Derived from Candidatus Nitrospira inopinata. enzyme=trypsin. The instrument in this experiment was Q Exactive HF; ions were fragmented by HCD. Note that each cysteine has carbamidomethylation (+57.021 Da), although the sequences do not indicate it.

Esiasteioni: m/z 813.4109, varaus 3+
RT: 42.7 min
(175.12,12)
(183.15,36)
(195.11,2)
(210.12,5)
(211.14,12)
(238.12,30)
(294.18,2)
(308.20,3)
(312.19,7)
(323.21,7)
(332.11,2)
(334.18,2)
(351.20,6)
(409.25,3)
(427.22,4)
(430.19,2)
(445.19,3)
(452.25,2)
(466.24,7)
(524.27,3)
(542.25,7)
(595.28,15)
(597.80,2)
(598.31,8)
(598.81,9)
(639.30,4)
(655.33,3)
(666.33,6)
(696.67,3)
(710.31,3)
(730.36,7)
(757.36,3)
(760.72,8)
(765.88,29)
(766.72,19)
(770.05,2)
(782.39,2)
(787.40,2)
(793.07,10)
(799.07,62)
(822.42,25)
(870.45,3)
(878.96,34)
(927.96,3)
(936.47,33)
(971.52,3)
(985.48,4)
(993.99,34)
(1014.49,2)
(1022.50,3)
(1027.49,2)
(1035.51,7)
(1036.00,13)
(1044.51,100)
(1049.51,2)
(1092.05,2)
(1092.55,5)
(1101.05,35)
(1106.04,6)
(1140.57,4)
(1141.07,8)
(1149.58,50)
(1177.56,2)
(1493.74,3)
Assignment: [Carbamyl]-PPITDDLIAQHNLTRDEYQR
Certainty: 0.75
Fragment annotation: 175.12 [y1], 466.24 [y3], 595.28 [y4], 710.31 [y5], 597.80 [y9++], 666.33 [y10++], 730.36 [y11++], 765.88 [y12++], 822.42 [y13++], 878.96 [y14++], 936.47 [y15++], 993.99 [y16++], 1044.51 [y17++], 696.67 [y17+++], 1101.05 [y18++], 1149.58 [y19++], 766.72 [y19+++], 238.12 [b2], 351.20 [b3], 452.25 [b4], 1177.56 [y9-NH3], 757.36 [y12-NH3++], 870.45 [y14-NH3++], 927.96 [y15-NH3++], 985.48 [y16-NH3++], 1035.51 [y17-H2O++], 1036.00 [y17-NH3++], 1092.05 [y18-H2O++], 1092.55 [y18-NH3++], 1140.57 [y19-H2O++], 1141.07 [y19-NH3++], 210.12 [a2], 323.21 [a3], 183.15 [int PI-CO], 211.14 [int PI], 294.18 [int PIT-H2O], 312.19 [int PIT], 332.11 [int TDD], 427.22 [int PITD], 445.19 [int ITDD], 542.25 [int PITDD], 655.33 [int PITDDL]